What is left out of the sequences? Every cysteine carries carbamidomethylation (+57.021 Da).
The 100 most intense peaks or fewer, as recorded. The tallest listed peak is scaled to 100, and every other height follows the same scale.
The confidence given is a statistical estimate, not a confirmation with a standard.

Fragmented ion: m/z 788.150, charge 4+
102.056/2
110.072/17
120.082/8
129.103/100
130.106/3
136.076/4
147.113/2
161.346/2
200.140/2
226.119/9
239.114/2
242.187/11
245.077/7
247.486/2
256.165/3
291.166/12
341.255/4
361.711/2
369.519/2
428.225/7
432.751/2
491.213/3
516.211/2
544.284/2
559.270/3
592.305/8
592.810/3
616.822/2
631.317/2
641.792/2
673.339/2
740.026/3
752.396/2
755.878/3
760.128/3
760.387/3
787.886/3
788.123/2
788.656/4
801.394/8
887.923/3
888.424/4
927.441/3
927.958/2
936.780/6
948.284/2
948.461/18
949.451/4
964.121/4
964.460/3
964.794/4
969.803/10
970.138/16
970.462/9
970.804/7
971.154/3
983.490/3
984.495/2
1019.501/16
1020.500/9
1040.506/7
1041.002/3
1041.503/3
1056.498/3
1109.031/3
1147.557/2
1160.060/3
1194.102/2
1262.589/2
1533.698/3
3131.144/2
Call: IKVDEFVTHNLSFDEINKAFELMHSGK as its M+1 isotope
Chance of being right: 0.90
Modifications: none; Molecular formula: C142H218N36O43S; Matched intensity: 73%; Bonds covered: 15 of 26; Neutral mass: 3148.571 Da (M+1 peak); Stretches of unproven order: I1-K2, D4-T8, L11-D14, N17-K18, E21-L22, S25-G26
Ion assignments: 102.06 imm(E), 110.07 imm(H), 120.08 imm(F), 129.10 y1-18, 130.11 y1-18 M+1, 147.11 y1, 200.14 int. KA, 239.11 int. TH, 242.19 b2, 245.08 int. DE, 291.17 y3, 341.26 b3, 428.23 y4, 491.21 int. VDEF, 559.27 y5, 592.31 b10^2, 592.81 b10^2 M+1, 631.32 y11^2, 752.40 y13^2, 801.39 y7, 887.92 b15^2, 888.42 b15^2 M+1, 936.78 y24^3, 948.46 y8, 969.80 y25^3, 970.14 y25^3 M+1, 983.49 y17^2, 1019.50 y9, 1020.50 y9 M+1, 1040.51 y18^2, 1041.00 y18^2 M+1, 1041.50 y18^2 M+2, 1109.03 y19^2

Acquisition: Origin (species): Homo sapiens. The sample: material: peripheral blood mononuclear cells; treatment: inflammatory stimulation plus dexamethasone; extract: cytoplasmic proteins. The sample was digested using trypsin. MS2 fragmentation method: HCD.